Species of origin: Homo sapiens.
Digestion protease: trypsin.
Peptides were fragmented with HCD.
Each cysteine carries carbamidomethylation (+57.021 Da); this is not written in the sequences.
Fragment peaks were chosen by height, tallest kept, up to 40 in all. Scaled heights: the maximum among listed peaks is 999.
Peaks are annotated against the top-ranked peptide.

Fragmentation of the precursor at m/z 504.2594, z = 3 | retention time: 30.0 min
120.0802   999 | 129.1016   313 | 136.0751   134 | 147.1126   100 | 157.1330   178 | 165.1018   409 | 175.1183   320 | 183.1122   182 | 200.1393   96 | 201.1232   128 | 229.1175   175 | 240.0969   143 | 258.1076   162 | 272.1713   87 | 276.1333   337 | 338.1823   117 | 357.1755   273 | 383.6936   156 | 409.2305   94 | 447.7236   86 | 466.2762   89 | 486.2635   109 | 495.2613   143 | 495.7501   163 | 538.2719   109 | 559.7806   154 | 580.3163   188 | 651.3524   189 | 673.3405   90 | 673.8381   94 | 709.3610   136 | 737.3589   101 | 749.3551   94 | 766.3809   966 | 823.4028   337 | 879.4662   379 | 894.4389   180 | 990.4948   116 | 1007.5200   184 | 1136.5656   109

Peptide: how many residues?
12 residues in total.

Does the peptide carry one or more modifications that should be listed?
No modifications to list.

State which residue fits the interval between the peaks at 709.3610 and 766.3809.
The two peaks differ by 57.0199; this matches glycine (G), residue mass 57.0215.

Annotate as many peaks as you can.
y1: 175.1183
y2: 338.1823
y3: 466.2762
y4: 580.3163
y5: 709.3610
y6: 766.3809
y6^2+: 383.6936
y7: 879.4662
y8: 1007.5200
y9: 1136.5656
b2: 276.1333
y6-17: 749.3551
y8-17: 990.4948
y8-18^2+: 495.2613
y8-17^2+: 495.7501
y9-18^2+: 559.7806
y11-18^2+: 673.3405
y11-17^2+: 673.8381
VE-28 internal: 201.1232
VE internal: 229.1175
EQ-18 internal: 240.0969
EQ internal: 258.1076
QVE internal: 357.1755
Imm-F: 120.0802
Imm-Y: 136.0751

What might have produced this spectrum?
FQVEQIGENKYR
Confidence: 99%

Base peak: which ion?
mz=120.0802; ion=Imm-F; description=the immonium ion of phenylalanine

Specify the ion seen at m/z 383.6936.
What appears at m/z 383.6936 is y6^2+, namely the last 6 residues (GENKYR), charge 2+.